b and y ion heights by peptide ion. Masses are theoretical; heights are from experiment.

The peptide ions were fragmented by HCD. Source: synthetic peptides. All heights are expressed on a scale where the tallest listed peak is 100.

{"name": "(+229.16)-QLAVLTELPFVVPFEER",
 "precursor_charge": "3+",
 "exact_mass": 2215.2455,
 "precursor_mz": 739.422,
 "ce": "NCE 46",
 "mz": [120.081, 175.119, 304.162, 339.166, 358.229, 433.204, 471.313, 542.350, 580.273, 641.418, 677.325, 754.502, 776.394, 855.550, 875.462, 984.593, 1022.531, 1097.677, 1119.583],
 "abundance": [10, 23, 18, 2, 32, 2, 41, 100, 3, 84, 31, 25, 12, 11, 10, 10, 7, 2, 21],
 "ion": ["imm F", "y1", "y2", "y5^2", "b1", "y3", "b2", "b3", "y4", "b4", "y5", "b5", "y6", "b6", "y7", "b7", "y8", "b8", "y9"]}

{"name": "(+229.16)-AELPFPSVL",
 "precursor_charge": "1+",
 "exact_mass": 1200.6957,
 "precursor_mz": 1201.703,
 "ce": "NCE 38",
 "mz": [231.170, 301.207, 415.255, 430.250, 543.334, 562.324, 640.387, 659.376, 787.455, 971.540],
 "abundance": [4, 19, 13, 100, 44, 2, 17, 1, 10, 2],
 "ion": ["y2", "b1", "y4", "b2", "b3", "y5", "b4", "y6", "b5", "b7"]}

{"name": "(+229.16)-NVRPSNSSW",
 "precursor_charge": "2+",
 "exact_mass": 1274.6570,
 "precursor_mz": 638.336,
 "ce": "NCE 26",
 "mz": [205.097, 292.129, 344.213, 443.282, 449.259, 492.775, 536.291, 599.383, 677.289, 833.390, 897.510, 932.458, 984.542, 1071.574],
 "abundance": [38, 29, 19, 16, 14, 31, 100, 36, 47, 15, 7, 28, 9, 20],
 "ion": ["y1", "y2", "b1", "b2", "b6^2", "b7^2", "b8^2", "b3", "y6", "y7", "b6", "y8", "b7", "b8"]}

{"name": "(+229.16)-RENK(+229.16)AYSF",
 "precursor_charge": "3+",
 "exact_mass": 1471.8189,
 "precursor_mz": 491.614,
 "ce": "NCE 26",
 "mz": [166.086, 193.639, 253.118, 258.161, 416.182, 493.811, 529.330, 610.861, 654.377, 844.477, 958.520],
 "abundance": [74, 13, 100, 24, 11, 13, 44, 91, 28, 11, 11],
 "ion": ["y1", "b1^2", "y2", "b2^2", "y3", "b4^2", "b5^2", "b6^2", "b7^2", "y5", "y6"]}

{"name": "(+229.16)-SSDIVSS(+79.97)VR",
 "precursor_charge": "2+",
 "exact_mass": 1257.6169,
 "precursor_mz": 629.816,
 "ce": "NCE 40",
 "mz": [175.119, 274.187, 317.202, 404.234, 519.261, 632.345, 731.414, 818.446],
 "abundance": [86, 32, 10, 5, 100, 57, 46, 3],
 "ion": ["y1", "y2", "b1", "b2", "b3", "b4", "b5", "b6"]}

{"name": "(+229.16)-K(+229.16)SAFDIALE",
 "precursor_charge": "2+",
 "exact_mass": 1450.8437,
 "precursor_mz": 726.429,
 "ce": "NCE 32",
 "mz": [148.060, 261.145, 446.786, 504.300, 560.842, 596.361, 652.903, 1007.593, 1120.677, 1191.714],
 "abundance": [3, 7, 3, 100, 47, 99, 23, 4, 2, 4],
 "ion": ["y1", "y2", "b4^2", "b5^2", "b6^2", "b7^2", "b8^2", "b5", "b6", "b7"]}

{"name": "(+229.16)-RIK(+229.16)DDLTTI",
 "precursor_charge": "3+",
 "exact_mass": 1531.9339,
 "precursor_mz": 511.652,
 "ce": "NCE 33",
 "mz": [132.102, 193.639, 233.150, 334.197, 428.810, 447.281, 486.324, 543.837, 600.379, 650.903, 701.427],
 "abundance": [46, 4, 75, 4, 4, 29, 83, 100, 29, 63, 29],
 "ion": ["y1", "b1^2", "y2", "y3", "b3^2", "y4", "b4^2", "b5^2", "b6^2", "b7^2", "b8^2"]}

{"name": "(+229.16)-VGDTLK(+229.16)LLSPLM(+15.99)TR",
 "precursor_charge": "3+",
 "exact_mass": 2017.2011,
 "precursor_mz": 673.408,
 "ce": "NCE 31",
 "mz": [175.119, 329.239, 501.287, 536.842, 593.384, 649.926, 652.402, 693.442, 720.371, 759.468, 798.510, 845.492],
 "abundance": [2, 1, 5, 3, 3, 4, 100, 4, 1, 4, 2, 1],
 "ion": ["y1", "b1", "b3", "b6^2", "b7^2", "b8^2", "y9^2", "b9^2", "y6", "y11^2", "b11^2", "y13^2"]}

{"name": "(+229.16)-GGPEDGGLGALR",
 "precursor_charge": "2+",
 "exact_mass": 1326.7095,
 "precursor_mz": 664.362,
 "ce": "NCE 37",
 "mz": [175.119, 287.192, 288.203, 344.213, 359.240, 416.262, 441.266, 529.346, 570.308, 586.367, 643.389, 685.335, 742.357, 758.416, 799.378, 887.458, 912.462, 969.484, 984.511, 1040.521, 1041.532, 1153.605],
 "abundance": [26, 9, 2, 10, 2, 3, 2, 1, 15, 2, 100, 66, 4, 16, 13, 1, 6, 9, 5, 15, 10, 10],
 "ion": ["y1", "b1", "y2", "b2", "y3", "y4", "b3", "y5", "b4", "y6", "y7", "b5", "b6", "y8", "b7", "y9", "b8", "b9", "y10", "b10", "y11", "b11"]}